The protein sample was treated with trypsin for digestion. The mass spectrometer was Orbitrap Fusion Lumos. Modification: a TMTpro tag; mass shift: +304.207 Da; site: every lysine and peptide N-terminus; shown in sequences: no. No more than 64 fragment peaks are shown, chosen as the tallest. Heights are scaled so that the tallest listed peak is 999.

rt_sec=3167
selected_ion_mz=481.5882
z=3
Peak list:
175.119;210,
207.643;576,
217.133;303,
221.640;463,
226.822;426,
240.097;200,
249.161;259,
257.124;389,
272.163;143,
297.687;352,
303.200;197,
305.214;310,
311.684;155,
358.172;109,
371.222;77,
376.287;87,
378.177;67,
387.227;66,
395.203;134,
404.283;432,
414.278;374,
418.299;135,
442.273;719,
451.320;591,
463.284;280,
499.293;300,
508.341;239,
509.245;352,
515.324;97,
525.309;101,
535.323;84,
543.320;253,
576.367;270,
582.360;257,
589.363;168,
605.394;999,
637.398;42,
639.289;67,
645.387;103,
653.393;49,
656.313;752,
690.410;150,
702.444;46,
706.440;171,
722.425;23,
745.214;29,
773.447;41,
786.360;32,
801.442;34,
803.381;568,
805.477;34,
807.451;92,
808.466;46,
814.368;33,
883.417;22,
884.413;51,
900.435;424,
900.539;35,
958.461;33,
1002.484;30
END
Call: HTPFFNGYR
ID confidence: 99%
Could also be: n/a
Formula: C62[13C]7H96N16[15N]2O16 | Monoisotopic mass: 1441.7427 Da | Error: +0.0 ppm | Protein match: Elongation factor Tu (tuf, Q6MJ00) | Position in protein: 322-330 | Protein's organism: Bdellovibrio bacteriovorus | Order taken from the database: G7-Y8
Assigned peaks:
175.119	y(1)
395.203	y(3)
509.245	y(4)
656.313	y(5)
803.381	y(6)
900.435	y(7)
442.273	b(1)
221.640	b(1)(2+)
543.320	b(2)
272.163	b(2)(2+)
378.177	y(3)-NH3
639.289	y(5)-NH3
786.360	y(6)-NH3
525.309	b(2)-H2O
311.684	b(3)-H2O(2+)
414.278	a(1)
515.324	a(2)
305.214	cleaved tag